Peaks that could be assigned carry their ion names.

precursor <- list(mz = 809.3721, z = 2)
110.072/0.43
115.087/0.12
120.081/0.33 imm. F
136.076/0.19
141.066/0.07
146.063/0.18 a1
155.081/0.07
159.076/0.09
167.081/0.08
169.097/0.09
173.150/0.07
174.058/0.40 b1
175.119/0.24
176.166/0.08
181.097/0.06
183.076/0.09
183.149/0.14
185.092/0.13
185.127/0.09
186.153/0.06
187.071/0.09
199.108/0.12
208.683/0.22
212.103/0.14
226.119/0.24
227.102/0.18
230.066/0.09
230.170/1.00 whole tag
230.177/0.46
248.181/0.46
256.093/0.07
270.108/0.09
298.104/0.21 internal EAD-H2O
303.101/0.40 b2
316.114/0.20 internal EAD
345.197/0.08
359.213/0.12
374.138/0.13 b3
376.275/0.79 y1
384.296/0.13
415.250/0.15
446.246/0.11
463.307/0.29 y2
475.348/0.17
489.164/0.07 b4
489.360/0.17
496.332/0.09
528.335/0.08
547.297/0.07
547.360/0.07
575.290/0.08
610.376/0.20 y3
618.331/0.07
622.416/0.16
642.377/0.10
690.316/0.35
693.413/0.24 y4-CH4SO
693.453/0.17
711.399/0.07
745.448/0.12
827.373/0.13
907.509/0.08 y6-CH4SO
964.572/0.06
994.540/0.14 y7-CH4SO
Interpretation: (+42.01)-MEADASVDM(+15.99)FSK(+229.16) (confidence 99%)
Modifications: acetylation on the N-terminus, oxidation on M9 and a TMT 6/10/11-plex tag on K12 | Elemental formula: C65[13C]4H109N14[15N]O25S2 | Precursor error: +1.9 ppm | Explained intensity: 40% | Backbone bonds with an ion: 7 of 11 | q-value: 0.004 | From protein: Thioredoxin domain-containing protein 9 (TXNDC9, O14530) | Residues: 1-12 | Species: Homo sapiens | Neutral mass: 1616.730 Da

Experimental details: Species sampled: Homo sapiens. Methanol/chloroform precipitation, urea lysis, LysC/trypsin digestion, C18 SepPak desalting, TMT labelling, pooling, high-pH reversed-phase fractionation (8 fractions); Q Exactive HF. The sample: run type: fraction series; material: cells; fraction: 2. The digestion used trypsin. Spectra were acquired by HCD fragmentation; the instrument was Q Exactive HF.